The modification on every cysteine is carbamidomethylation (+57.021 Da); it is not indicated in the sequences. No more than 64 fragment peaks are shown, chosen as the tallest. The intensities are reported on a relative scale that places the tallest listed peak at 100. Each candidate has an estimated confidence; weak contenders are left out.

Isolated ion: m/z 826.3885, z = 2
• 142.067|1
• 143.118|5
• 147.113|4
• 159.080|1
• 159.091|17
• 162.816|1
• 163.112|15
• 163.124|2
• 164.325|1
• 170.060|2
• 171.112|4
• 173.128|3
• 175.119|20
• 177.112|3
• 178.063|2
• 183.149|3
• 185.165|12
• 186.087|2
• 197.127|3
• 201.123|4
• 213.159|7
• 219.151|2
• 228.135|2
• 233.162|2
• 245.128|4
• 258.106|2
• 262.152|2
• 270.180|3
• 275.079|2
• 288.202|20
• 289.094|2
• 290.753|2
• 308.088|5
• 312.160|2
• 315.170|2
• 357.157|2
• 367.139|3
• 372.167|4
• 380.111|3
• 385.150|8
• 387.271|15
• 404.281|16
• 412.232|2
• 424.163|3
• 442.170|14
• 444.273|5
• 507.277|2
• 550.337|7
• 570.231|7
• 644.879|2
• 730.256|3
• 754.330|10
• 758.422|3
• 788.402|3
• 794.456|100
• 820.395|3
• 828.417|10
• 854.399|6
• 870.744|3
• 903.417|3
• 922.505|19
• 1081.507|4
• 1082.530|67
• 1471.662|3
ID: [-17.0265]-QSWGQCQPFYVLR
Confidence: almost certain, 99%
Other possibilities: nothing close
Molecular formula: C76H106N20O20S | Monoisotopic mass: 1650.7613 Da | Error: +0.7 ppm | Intensity explained: 68% | Cleavages seen: 9 of 12 | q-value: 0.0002 | From protein: Isoform 6 of Nephronectin (NPNT, Q6UXI9-6) | Residues: 51-63 | Species: Homo sapiens | Order not shown by the fragments: Q1-W3, P8-F9
Ion assignments:
159.091,immonium W
175.119,y(1)
185.165,int VL-CO
186.087,int GQ
213.159,int VL
245.128,int PF
288.202,y(2)
289.094,int QC
357.157,a(3)
367.139,b(3)-H2O
372.167,int WGQ
385.150,b(3)
387.271,y(3)
424.163,b(4)-H2O
442.170,b(4)
550.337,y(4)
570.231,b(5)
730.256,b(6)
794.456,y(6)
922.505,y(7)
1082.530,y(8)

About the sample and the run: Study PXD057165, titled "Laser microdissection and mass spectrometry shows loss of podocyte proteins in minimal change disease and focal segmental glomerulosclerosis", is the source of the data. The sample was taken from Homo sapiens. Conditions of this sample: material: kidney glomeruli (laser-microdissected, FFPE biopsy); clinical group: minimal change disease. Protein cleavage by trypsin. Instrument | Q Exactive.